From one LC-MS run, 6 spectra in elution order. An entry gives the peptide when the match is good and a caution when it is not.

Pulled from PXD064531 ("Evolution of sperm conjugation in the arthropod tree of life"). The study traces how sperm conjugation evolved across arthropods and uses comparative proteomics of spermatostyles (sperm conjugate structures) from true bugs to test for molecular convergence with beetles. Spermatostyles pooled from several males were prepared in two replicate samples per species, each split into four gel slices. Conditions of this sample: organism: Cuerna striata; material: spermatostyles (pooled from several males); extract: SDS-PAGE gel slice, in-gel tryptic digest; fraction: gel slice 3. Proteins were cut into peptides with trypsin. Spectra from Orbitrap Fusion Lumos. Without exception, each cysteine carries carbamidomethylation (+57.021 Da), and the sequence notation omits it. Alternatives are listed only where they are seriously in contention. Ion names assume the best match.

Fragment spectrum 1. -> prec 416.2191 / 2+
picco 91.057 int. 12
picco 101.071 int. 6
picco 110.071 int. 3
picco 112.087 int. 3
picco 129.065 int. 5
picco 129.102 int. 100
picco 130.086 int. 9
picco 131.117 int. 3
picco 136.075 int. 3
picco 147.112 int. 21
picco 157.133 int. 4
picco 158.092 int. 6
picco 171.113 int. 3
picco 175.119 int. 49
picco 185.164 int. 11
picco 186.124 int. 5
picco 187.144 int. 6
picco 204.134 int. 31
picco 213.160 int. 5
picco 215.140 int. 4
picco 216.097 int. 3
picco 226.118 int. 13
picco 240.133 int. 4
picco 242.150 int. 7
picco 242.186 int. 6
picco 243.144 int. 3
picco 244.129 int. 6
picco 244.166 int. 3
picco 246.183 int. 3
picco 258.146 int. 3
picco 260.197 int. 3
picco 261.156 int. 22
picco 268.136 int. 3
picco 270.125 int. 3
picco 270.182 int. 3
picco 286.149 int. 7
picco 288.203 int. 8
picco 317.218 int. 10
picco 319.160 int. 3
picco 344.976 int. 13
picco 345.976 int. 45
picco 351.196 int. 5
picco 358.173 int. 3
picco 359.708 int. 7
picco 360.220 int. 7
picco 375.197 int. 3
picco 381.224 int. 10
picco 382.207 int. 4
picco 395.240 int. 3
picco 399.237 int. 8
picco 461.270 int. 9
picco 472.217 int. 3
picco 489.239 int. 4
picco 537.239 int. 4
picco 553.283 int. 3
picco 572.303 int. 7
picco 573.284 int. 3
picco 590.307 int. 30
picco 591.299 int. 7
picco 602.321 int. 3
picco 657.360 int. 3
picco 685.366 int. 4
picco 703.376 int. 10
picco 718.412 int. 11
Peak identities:
mz,ion
147.11,y(1) +K
261.16,y(2) +N
375.20,y(3) +N
489.24,y(4) +N
703.38,y(6) +IT
129.07,b(2) +GA
242.15,b(3) +I
129.10,y(1)-H2O
130.09,y(1)-NH3
243.14,y(2)-H2O
244.13,y(2)-NH3
358.17,y(3)-NH3
472.22,y(4)-NH3
685.37,y(6)-H2O
101.07,a(2)
Candidates: {"GAITNNNK": "probable, 95%"}
PTMs: none
Molecular formula: C33H58N12O13
Calculated mass: 830.4246 Da
Explained intensity: 34%
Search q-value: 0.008

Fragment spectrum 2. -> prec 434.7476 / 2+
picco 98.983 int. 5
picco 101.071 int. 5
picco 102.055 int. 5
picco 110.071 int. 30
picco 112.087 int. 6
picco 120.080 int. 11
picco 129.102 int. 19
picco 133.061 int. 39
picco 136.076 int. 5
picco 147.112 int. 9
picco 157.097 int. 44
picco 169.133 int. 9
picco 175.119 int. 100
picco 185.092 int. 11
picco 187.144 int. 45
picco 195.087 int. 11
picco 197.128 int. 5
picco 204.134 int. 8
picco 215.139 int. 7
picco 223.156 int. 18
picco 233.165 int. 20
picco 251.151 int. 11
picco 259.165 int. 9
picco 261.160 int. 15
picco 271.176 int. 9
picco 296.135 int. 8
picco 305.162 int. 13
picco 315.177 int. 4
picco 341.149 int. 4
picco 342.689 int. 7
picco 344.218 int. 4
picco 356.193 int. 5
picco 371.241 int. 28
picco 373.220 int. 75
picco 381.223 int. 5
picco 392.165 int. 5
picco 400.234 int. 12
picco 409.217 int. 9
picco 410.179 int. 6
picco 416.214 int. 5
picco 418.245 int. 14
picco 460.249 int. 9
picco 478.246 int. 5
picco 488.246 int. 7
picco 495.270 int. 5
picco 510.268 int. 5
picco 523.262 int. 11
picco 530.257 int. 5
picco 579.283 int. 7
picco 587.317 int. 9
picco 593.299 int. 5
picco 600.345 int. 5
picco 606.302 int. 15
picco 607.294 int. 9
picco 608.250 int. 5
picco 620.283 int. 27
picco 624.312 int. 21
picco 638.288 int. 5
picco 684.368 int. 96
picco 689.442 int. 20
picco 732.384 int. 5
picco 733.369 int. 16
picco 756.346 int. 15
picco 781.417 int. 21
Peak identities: -
Candidates: no peptide assigned

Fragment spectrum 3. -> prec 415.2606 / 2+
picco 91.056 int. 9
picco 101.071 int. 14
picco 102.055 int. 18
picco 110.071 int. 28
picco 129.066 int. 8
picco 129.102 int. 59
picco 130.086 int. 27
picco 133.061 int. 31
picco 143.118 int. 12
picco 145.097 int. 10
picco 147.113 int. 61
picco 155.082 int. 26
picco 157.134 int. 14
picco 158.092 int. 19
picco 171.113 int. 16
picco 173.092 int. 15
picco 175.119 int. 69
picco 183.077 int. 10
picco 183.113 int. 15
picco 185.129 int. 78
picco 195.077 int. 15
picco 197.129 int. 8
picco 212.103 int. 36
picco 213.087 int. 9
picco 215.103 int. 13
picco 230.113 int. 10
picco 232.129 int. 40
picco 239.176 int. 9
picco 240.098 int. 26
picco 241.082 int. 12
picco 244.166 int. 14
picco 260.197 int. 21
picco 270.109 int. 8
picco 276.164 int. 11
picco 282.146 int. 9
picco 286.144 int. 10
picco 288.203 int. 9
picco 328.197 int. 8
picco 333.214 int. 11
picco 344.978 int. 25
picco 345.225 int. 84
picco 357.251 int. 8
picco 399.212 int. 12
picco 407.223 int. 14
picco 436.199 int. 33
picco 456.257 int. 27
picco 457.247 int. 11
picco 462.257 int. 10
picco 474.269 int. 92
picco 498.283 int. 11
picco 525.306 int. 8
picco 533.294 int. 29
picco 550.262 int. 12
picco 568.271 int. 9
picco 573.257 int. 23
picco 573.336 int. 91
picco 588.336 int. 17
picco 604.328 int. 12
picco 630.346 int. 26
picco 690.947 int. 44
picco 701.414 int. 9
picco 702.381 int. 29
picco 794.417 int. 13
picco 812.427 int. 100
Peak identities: -
Candidates: no reliable match

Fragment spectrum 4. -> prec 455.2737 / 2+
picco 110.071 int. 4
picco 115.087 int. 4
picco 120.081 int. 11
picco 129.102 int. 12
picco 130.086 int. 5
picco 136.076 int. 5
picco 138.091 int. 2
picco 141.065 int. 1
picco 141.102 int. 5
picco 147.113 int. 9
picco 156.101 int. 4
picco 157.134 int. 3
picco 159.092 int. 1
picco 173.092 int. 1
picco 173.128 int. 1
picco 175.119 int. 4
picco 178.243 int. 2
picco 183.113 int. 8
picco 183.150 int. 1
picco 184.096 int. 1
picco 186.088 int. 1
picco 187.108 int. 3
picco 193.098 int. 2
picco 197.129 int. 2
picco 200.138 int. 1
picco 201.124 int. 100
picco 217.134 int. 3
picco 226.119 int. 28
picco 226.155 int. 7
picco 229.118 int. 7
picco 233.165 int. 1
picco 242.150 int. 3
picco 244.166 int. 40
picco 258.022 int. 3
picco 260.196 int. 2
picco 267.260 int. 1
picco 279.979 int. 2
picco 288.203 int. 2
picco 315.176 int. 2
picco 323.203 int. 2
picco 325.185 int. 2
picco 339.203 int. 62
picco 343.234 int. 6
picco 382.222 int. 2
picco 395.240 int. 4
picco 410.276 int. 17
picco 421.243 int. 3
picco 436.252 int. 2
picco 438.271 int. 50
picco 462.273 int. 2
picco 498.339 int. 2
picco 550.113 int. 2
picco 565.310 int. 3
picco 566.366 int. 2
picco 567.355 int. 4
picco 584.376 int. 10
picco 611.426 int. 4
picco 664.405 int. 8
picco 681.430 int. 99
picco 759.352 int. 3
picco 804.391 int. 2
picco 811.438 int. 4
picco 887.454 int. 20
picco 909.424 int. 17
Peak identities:
mz,ion
147.11,y(1) +K
244.17,y(2) +P
343.23,y(3) +V
584.38,y(5) +QL
681.43,y(6) +P
229.12,b(2) +DL
129.10,y(1)-H2O
130.09,y(1)-NH3
226.16,y(2)-H2O
567.36,y(5)-NH3
664.41,y(6)-NH3
201.12,a(2)
197.13,internal-VP
226.12,internal-PQ
242.15,internal-QL
339.20,internal-LPQ
438.27,internal-PQLV
Candidates: {"DLPQLVPK": "favoured, 80%"}

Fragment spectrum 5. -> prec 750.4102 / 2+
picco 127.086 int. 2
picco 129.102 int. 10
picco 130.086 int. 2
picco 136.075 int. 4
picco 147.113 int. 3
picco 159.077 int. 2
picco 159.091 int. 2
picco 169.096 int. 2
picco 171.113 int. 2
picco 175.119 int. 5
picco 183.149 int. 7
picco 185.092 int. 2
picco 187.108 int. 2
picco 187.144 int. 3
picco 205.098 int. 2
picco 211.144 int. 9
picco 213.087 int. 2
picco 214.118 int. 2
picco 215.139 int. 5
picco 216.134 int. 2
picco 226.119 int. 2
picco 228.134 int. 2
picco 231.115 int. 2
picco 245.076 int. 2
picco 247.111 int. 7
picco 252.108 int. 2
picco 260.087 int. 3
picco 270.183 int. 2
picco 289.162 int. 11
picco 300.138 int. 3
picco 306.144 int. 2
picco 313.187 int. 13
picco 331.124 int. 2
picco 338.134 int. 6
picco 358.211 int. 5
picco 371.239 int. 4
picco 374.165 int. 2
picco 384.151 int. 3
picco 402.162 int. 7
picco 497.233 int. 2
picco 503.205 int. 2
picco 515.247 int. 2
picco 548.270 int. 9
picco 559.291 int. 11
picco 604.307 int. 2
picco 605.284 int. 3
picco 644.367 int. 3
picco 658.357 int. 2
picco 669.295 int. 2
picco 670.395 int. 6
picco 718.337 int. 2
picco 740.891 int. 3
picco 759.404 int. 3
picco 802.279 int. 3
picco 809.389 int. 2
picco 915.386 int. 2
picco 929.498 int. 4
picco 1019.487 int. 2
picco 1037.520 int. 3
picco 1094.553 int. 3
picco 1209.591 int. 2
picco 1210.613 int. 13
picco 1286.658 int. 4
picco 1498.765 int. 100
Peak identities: -
Candidates: no reliable match

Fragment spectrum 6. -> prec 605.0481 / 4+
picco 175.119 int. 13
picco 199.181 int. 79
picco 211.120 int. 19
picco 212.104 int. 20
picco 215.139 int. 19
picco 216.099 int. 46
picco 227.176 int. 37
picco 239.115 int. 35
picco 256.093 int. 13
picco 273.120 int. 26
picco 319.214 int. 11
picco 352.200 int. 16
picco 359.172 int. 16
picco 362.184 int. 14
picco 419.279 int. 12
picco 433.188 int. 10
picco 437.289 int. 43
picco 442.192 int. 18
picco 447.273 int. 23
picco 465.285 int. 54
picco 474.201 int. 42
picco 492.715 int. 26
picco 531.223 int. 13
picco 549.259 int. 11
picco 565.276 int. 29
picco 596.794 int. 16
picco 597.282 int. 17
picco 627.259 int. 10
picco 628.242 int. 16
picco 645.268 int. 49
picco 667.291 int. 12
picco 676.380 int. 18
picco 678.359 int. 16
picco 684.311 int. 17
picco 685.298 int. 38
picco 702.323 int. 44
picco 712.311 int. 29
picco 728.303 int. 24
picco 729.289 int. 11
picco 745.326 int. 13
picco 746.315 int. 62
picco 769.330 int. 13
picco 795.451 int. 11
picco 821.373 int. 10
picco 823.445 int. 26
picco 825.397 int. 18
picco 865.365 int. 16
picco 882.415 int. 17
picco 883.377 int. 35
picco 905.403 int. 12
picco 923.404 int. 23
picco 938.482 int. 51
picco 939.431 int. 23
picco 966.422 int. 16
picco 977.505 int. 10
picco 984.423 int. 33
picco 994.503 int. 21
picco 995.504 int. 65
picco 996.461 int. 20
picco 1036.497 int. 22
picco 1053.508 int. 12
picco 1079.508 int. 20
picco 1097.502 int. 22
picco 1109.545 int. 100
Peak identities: -
Candidates: unknown